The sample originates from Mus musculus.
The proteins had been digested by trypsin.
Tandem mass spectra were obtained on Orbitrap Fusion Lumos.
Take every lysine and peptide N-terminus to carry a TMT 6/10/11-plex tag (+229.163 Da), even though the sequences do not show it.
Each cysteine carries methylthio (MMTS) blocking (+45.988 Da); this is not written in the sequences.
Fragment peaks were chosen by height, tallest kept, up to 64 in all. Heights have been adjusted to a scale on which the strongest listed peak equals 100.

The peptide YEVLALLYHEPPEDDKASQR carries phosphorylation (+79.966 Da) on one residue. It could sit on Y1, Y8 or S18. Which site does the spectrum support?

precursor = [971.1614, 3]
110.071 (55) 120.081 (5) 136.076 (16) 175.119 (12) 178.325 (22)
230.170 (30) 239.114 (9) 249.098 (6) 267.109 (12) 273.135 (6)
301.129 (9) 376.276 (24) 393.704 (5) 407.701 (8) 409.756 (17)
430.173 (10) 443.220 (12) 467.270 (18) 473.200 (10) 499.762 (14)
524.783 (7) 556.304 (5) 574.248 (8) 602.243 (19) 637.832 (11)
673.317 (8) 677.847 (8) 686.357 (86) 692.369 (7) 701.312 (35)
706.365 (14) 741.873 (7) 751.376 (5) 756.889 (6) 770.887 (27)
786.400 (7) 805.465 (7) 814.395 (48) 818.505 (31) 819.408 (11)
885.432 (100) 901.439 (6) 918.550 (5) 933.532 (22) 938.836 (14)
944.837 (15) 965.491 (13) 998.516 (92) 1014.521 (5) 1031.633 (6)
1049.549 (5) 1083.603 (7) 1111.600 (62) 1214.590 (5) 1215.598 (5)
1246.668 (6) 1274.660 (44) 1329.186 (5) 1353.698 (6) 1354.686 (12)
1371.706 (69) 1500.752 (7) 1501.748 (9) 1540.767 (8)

The site is Y1, and the peptide is written Y[Phospho]EVLALLYHEPPEDDKASQR. b5 at 885.432, b6 at 998.516 and b7 at 1111.600: consistent with Y1, not with Y8. The evidence from y10^2 at 686.357, b5 at 885.432 and y10 at 1371.706 fits Y1 and not S18.

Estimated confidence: confident
Fragment ions:
  110.071 imm. H
  136.076 imm. Y
  175.119 y1
  230.170 whole tag
  239.114 int HE-CO
  249.098 int HE-H2O
  267.109 int HE
  273.135 int YH-CO
  301.129 int YH
  409.756 y5^2
  430.173 int YHE
  467.270 y6^2
  473.200 b1
  524.783 y7^2
  574.248 a2
  602.243 b2
  637.832 y9^2
  673.317 a3
  677.847 y10-NH3^2
  686.357 y10^2
  701.312 b3
  706.365 b9^2
  741.873 y11-H2O^2
  770.887 b10^2
  786.400 a4
  814.395 b4
  818.505 y5
  819.408 b11^2
  885.432 b5
  933.532 y6
  965.491 prec-NH3^3
  998.516 b6
  1049.549 y16^2
  1083.603 a7
  1111.600 b7
  1246.668 a8
  1274.660 b8
  1353.698 y10-H2O
  1354.686 y10-NH3
  1371.706 y10
  1500.752 y11
  1501.748 y11 isotope
  1540.767 b10